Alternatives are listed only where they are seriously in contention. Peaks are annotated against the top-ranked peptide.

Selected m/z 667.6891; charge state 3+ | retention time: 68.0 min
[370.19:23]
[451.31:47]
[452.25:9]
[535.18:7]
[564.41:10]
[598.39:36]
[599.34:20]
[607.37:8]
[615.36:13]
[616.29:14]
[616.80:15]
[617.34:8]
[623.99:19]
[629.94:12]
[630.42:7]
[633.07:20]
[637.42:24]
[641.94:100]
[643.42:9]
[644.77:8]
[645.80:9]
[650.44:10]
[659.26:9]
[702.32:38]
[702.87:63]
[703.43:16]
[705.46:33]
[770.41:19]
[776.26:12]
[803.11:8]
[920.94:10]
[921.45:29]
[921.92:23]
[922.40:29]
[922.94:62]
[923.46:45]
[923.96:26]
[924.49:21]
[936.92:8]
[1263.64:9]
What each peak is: 370.19 b3++; 451.31 y1; 452.25 y1 isotope; 535.18 b6++; 598.39 y2; 607.37 b2-NH3 or b7-H2O++; 616.80 b7++; 644.77 b8++; 702.32 b9++; 770.41 y4; 776.26 b10++
Peptide call: (tmtpro)-RYDESLYGDFK(tmtpro)
Posterior probability: 0.99
Calculated mass: 2000.0500 Da | Precursor mass error: -2.3 ppm | Cleavages seen: 6 of 10 | Precursor neutral mass: 2000.045 Da

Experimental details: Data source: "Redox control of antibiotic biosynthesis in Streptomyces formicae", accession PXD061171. Taxonomy: Streptomyces formicae. Sample conditions: material: whole-cell biomass; medium: SFM agar; time: 5 days growth. The digestion used trypsin. Acquired on Orbitrap Eclipse with CID. The fragment scans are low resolution (about ±0.5 m/z).